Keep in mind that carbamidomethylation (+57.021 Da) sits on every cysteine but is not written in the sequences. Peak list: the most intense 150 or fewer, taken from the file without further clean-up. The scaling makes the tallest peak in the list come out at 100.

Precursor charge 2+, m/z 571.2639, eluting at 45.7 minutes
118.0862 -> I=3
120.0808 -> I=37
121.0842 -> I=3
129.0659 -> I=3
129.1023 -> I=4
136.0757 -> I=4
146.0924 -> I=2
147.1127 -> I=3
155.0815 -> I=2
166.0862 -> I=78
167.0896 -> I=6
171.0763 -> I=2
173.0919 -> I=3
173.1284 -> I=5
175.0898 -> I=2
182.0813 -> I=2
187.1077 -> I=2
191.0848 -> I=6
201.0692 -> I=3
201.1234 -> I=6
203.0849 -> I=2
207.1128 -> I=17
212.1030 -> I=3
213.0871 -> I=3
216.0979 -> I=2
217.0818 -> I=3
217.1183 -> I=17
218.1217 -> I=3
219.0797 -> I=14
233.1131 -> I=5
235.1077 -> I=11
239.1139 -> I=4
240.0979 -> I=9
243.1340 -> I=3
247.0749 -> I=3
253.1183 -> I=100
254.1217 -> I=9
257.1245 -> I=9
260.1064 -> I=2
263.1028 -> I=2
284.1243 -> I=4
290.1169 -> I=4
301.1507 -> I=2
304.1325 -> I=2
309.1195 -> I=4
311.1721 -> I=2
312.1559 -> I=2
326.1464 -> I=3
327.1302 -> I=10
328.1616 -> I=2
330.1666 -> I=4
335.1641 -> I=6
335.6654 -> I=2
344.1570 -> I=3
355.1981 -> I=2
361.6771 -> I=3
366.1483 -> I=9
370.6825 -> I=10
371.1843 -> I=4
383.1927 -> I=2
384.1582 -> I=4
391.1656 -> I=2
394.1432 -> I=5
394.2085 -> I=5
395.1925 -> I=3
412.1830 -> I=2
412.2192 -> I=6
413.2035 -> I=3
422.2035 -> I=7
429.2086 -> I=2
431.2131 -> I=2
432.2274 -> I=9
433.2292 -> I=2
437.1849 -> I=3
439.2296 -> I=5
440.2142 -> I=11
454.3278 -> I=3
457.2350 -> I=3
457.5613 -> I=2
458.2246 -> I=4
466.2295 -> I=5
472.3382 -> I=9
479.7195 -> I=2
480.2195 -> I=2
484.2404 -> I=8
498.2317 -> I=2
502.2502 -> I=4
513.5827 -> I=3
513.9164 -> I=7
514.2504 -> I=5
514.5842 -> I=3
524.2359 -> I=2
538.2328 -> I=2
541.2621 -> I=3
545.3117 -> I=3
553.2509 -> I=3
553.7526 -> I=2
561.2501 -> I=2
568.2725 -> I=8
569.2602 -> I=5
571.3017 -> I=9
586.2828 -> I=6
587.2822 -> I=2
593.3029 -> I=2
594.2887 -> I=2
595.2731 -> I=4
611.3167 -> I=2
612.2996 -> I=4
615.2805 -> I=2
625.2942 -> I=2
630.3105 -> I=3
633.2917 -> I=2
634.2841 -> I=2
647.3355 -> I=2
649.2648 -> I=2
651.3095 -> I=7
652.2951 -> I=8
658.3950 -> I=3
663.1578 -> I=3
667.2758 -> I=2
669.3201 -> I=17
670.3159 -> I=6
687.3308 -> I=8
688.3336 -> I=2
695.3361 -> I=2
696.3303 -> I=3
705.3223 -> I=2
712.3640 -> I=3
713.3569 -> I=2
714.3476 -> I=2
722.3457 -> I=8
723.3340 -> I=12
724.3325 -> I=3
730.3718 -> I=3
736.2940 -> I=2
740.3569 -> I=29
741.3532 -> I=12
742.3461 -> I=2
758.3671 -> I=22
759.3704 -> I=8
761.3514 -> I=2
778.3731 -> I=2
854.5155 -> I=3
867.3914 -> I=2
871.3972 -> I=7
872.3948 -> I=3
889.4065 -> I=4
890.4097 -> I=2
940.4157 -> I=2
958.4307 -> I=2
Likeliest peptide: QQSLETAMSF, very high
Mods: none; Elemental formula: C48H76N12O18S; Precursor mass error: +1.0 ppm; Matched intensity: 58%; Cleavages seen: 7 of 9; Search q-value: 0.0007; Precursor neutral mass: 1140.513 Da
Interpreted peaks:
  120.08 F immonium
  121.08 F immonium iso1
  155.08 int(TA-H2O)
  166.09 y1
  167.09 y1 iso1
  173.09 int(TA)
  173.13 int(SL-CO)
  175.09 int(AM-CO)
  191.08 int(MS-CO)
  201.07 int(MS-H2O)
  201.12 int(SL)
  203.08 int(AM)
  216.10 int(QS)
  219.08 int(MS)
  235.11 y2-H2O
  239.11 b2-H2O
  240.10 b2-NH3
  243.13 int(LE)
  253.12 y2
  254.12 y2 iso1
  257.12 b2
  290.12 int(AMS)
  304.13 int(TAM)
  312.16 int(SLE-H2O)
  326.15 b3-H2O
  327.13 b3-NH3
  330.17 int(SLE)
  344.16 b3
  366.15 y3-H2O
  384.16 y3
  391.17 int(TAMS)
  431.21 int(SLET)
  437.18 y4-H2O
  439.23 b4-H2O
  440.21 b4-NH3
  458.22 int(QSLE)
  538.23 y5-H2O
  568.27 b5-H2O
  569.26 b5-NH3
  586.28 b5
  587.28 b5 iso1
  667.28 y6-H2O
  669.32 b6-H2O
  687.33 b6
  688.33 b6 iso1
  730.37 a7
  740.36 b7-H2O
  758.37 b7
  759.37 b7 iso1
  867.39 y8-H2O
  871.40 b8-H2O
  872.39 b8-H2O iso1
  889.41 b8
  890.41 b8 iso1
  958.43 b9-H2O

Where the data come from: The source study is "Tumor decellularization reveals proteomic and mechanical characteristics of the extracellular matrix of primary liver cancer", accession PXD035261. The biological material was derived from Homo sapiens. The proteins had been digested by trypsin. Instrument: Orbitrap Fusion Lumos (fragmentation by HCD).